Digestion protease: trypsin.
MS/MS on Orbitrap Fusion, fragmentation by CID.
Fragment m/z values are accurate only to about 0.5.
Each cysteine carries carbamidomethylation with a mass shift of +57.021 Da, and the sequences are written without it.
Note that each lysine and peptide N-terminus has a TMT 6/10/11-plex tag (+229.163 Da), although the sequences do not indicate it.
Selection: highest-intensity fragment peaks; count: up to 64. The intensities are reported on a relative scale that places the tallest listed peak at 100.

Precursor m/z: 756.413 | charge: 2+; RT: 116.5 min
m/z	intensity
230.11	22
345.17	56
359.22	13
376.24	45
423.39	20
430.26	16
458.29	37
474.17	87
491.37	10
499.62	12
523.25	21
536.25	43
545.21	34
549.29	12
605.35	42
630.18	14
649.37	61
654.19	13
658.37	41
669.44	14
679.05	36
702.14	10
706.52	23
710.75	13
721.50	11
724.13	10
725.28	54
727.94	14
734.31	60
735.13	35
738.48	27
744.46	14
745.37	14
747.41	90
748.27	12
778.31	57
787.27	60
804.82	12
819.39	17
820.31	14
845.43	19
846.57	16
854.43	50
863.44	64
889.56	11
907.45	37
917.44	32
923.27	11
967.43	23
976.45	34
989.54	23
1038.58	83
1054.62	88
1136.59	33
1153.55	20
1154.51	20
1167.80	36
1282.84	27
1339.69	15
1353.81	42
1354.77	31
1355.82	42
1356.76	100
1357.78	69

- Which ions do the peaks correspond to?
  376.24	y_1 +K
536.25	y_2 +C
649.37	y_3 +L
778.31	y_4 +E
907.45	y_5 +E
1054.62	y_6 +F
1167.80	y_7 +I
345.17	b_1 +D
458.29	b_2 +I
605.35	b_3 +F
734.31	b_4 +E
863.44	b_5 +E
976.45	b_6 +L
1136.59	b_7 +C
359.22	y_1-NH3
845.43	b_5-H2O
430.26	a_2
747.41	parent-H2O²⁺
735.13	b_4 13C

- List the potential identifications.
  DIFEELCK
Match confidence: 0.99

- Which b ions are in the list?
  b1, b2, b3, b4, b5, b6 and b7.

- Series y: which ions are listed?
  y1, y2, y3, y4, y5, y6 and y7.

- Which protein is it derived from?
  Uncharacterized protein (PAPYR_9780, A0ABQ8UCD9), residues 608 to 615.

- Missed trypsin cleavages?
  No missed sites.